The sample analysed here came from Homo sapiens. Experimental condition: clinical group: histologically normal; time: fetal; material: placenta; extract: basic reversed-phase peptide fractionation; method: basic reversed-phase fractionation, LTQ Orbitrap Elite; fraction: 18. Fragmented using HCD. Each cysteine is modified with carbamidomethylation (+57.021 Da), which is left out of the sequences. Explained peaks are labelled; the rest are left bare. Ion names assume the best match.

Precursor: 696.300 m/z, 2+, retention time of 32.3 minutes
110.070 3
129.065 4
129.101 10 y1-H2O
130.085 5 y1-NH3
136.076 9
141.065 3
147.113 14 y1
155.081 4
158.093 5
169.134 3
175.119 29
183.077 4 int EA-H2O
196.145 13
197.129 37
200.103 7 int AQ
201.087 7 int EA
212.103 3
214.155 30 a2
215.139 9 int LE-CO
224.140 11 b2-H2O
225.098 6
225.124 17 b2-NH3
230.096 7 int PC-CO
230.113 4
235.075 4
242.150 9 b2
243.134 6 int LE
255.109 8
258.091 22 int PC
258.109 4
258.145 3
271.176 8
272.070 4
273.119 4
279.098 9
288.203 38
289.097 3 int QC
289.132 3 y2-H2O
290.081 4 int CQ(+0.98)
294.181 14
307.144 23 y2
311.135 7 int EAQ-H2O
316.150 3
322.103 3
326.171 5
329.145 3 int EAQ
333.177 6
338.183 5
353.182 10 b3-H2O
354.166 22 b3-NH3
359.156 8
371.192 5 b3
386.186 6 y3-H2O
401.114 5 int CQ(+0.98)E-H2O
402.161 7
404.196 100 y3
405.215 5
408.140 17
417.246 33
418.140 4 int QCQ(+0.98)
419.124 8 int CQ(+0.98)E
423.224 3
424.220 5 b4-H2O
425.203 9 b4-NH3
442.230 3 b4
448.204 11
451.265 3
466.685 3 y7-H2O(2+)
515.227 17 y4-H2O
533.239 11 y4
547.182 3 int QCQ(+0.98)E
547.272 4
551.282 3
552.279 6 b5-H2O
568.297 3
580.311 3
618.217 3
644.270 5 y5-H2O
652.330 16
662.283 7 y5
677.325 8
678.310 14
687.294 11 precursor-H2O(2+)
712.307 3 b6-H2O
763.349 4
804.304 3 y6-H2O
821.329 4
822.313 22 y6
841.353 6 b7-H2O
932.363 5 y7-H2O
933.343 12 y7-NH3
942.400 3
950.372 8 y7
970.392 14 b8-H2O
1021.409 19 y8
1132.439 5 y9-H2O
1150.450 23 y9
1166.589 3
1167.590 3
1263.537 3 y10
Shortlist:
  QLEAQCQ(+0.98)EPCK | confident, 99%
Modifications: deamidation on Q7 | Calculated mass: 1390.5857 Da | Intensity explained: 58% | Cleavages seen: 10 of 10 | From protein: Fibrinogen gamma chain (FGG, P02679) | Residues: 156-166 | Taxon: Homo sapiens | Observed mass: 1390.585 Da | Residues whose order the peaks leave open: none